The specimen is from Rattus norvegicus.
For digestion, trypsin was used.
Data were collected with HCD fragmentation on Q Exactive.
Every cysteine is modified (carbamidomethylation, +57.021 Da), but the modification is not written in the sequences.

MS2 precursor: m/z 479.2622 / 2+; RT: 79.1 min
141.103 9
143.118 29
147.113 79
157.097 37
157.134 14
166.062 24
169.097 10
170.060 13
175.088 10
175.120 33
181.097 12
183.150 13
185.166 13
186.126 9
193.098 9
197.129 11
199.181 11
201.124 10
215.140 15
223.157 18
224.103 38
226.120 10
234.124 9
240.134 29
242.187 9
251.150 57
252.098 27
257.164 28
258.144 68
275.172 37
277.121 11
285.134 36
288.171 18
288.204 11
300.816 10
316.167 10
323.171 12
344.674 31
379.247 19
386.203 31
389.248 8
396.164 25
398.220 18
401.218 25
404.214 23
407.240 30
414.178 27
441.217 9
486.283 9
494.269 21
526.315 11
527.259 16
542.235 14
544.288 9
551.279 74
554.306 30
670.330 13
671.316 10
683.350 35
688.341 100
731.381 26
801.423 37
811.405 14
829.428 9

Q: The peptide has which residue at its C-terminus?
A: Lysine (K)

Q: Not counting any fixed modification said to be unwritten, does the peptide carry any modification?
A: No modification to report.

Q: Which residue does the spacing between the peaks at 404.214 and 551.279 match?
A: Gap: 147.065 | Match: phenylalanine (F) | Residue mass: 147.068

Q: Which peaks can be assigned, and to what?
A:
  147.11 y1 +K
  275.17 y2 +Q
  404.21 y3 +E
  551.28 y4 +F
  688.34 y5 +H
  344.67 y5²⁺
  801.42 y6 +I
  401.22 y6²⁺
  157.10 b2 +GV
  407.24 b4 +IH
  554.31 b5 +F
  683.35 b6 +E
  811.41 b7 +Q
  258.14 y2-NH3
  386.20 y3-H2O
  670.33 y5-H2O
  671.32 y5-NH3
  242.19 a3
  379.25 a4
  526.32 a5
  223.16 internal IH-CO
  251.15 internal IH
  277.12 internal FE
  285.13 internal HF
  396.16 internal HFE-H2O
  398.22 internal IHF
  414.18 internal HFE
  527.26 internal IHFE
  542.24 internal HFEQ

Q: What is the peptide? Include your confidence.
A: GVIHFEQK [high, 99%]

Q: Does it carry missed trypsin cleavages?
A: Missed cleavages: none.

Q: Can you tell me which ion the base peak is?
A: The peak at m/z 688.341 comes from y5, that is, the last 5 residues (HFEQK), charge 1+.

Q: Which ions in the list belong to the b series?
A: b2, b4, b5, b6 and b7.